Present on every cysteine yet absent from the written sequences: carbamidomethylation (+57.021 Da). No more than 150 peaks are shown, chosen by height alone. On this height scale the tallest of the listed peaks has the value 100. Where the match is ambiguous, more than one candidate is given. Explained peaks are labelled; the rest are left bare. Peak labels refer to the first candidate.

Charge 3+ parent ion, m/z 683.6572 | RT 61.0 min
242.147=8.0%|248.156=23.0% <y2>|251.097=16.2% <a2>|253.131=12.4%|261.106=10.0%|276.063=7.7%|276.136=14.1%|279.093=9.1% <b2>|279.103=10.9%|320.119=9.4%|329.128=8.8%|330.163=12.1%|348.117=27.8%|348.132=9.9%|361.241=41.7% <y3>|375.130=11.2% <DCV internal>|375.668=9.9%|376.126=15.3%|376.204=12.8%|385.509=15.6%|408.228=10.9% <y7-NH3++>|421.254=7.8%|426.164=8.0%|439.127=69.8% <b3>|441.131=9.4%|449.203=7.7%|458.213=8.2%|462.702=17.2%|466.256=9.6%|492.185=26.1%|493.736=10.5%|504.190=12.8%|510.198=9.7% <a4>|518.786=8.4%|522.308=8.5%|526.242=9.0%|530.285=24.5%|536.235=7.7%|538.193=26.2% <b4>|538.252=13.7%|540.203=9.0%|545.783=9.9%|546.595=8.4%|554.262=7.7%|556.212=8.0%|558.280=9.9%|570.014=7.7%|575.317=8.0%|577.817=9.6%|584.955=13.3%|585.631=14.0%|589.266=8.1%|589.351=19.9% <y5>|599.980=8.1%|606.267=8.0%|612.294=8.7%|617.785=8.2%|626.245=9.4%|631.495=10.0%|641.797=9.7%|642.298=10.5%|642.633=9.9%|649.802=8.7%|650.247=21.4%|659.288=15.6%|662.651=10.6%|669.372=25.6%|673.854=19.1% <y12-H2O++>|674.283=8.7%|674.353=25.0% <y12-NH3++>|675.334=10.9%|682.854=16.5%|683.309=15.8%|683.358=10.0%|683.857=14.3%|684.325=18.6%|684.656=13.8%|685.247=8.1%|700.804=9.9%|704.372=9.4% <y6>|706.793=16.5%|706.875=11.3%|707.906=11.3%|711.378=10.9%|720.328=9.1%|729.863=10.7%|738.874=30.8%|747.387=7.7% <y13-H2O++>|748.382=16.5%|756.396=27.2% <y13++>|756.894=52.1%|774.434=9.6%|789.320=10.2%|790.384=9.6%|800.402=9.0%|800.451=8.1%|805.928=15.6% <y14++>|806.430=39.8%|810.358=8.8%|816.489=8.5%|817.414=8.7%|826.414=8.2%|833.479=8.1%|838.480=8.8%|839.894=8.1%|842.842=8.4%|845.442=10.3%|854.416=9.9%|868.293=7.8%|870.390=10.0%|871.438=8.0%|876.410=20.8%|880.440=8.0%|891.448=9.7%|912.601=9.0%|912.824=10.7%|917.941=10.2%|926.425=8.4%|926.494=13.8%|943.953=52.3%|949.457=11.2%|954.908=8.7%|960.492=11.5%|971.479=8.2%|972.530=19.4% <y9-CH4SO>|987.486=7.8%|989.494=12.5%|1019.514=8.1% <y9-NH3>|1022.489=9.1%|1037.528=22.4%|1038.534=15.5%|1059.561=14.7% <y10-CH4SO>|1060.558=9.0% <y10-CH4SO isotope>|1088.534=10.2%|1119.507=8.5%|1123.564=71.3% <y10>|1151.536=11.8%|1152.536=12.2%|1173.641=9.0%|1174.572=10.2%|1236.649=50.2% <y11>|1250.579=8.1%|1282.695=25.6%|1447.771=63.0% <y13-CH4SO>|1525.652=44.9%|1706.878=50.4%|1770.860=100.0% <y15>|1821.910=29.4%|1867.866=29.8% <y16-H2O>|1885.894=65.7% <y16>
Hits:
* YDCVFQLSGM[Oxidation]KDDIITK (99%)
PTMs: oxidation on M10 | Molecular formula: C89H141N21O30S2 | Theoretical neutral mass: 2047.9595 Da | Precursor mass error: -4.7 ppm | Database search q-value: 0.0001 | Residues whose order the peaks leave open: F5-Q6, S8-K11, D13-I14, T16-K17

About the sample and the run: The sample was digested using trypsin. Spectra from timsTOF Pro.